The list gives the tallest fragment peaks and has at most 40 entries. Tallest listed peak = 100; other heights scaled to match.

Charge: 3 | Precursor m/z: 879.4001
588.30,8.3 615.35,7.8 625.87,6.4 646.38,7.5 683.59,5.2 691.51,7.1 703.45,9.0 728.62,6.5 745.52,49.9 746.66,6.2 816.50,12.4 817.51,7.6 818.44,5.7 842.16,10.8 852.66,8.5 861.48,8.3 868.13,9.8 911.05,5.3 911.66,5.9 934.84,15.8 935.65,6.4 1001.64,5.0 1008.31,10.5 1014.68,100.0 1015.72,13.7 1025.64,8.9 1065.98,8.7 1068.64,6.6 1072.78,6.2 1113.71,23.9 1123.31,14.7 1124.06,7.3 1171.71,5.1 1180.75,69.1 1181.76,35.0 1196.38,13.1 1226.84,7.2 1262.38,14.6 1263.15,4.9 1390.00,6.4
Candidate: no confident match

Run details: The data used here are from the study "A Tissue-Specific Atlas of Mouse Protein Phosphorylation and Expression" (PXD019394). Origin (species): Mus musculus. The sample: run type: fraction series; material: brain; extract: whole proteome, in-gel tryptic digest; fraction: 5. For digestion, trypsin was used. Measured on LTQ Orbitrap (CID). Expect fragment mass errors of up to 0.5 m/z.